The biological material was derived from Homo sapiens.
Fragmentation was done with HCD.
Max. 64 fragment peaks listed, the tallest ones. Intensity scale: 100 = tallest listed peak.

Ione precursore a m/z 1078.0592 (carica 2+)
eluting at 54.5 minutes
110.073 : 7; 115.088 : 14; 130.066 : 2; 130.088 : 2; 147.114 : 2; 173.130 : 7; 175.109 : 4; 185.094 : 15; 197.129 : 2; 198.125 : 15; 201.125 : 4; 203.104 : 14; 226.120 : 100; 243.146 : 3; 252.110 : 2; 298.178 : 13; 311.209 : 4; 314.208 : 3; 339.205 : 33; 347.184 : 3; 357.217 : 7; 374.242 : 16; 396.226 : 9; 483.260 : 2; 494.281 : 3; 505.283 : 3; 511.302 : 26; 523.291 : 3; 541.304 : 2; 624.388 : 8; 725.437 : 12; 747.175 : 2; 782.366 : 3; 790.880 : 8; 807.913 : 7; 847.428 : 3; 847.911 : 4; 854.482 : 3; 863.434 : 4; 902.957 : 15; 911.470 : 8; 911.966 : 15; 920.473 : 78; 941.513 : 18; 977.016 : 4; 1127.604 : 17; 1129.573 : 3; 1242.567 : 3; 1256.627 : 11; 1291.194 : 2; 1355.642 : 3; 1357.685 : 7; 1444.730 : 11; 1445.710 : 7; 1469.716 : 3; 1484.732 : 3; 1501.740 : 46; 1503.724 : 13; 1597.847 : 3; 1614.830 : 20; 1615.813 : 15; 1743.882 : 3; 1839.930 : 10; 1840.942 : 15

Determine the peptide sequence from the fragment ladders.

With a charge of 2+, the precursor at m/z 1078.0592 amounts to 2154.104 Da as a neutral molecule.

From a start of water plus a proton (19.018), the y ions read from the C-terminal end:
y1 147.114: +128.096 = K
y3 374.242: +227.128 = possibly A + R, or L/I + N, or Q + V
y4 511.302: +137.060 = H
y5 624.388: +113.086 = L/I
y6 725.437: +101.049 = T
y7 854.482: +129.045 = E
y8 941.513: +87.031 = S
y9 1127.604: +186.091 = W
y10 1256.627: +129.023 = E
y11 1357.685: +101.058 = T
y12 1444.730: +87.045 = S
y13 1501.740: +57.010 = G
y14 1614.830: +113.090 = L/I
y16 1839.930: +225.100 = possibly P + Q
Mass difference, last y ion to MH+: 315.18 = a stretch that the mass alone does not identify

b-ion ladder, read starting at the N-terminus, from a single proton (1.007):
b2 203.104: +202.097 = possibly A + M, or T + T
b(n) 541.304: +338.200 = a stretch that the mass alone does not identify

Across the two ladders, b 203.104 to the complement of y 1839.930: 113.08 = L/I

These singly charged ions give only part of the sequence: (202.097 Da)L(225.100 Da)LGSTEWSETLH(227.128 Da)K. L = Leu or Ile.

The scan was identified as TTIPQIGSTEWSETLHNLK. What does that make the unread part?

TT weighs 202.095, for the gap of 202.097.
PQ weighs 225.111, for the gap of 225.100.
NL weighs 227.127, for the gap of 227.128.
Total: 2154.096 Da calculated, 2154.104 Da from the precursor.

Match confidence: probable
Peak assignments: 147.114 -> y1, 374.242 -> y3, 511.302 -> y4, 624.388 -> y5, 725.437 -> y6, 854.482 -> y7, 941.513 -> y8, 1127.604 -> y9, 1256.627 -> y10, 1357.685 -> y11, 1444.730 -> y12, 1501.740 -> y13, 1614.830 -> y14, 807.913 -> y14^2, 1839.930 -> y16, 920.473 -> y16^2, 977.016 -> y17^2, 203.104 -> b2, 541.304 -> b5, 130.088 -> y1-NH3, 357.217 -> y3-NH3, 494.281 -> y4-NH3, 863.434 -> y15-NH3^2, 911.470 -> y16-H2O^2, 911.966 -> y16-NH3^2, 185.094 -> b2-H2O, 298.178 -> b3-H2O, 523.291 -> b5-H2O, 175.109 -> a2, 198.125 -> internal PQ-CO, 226.120 -> internal PQ, 252.110 -> internal HN, 339.205 -> internal IPQ, 396.226 -> internal PQIG, 483.260 -> internal PQIGS, 110.073 -> imm(H), 1840.942 -> y16 M+1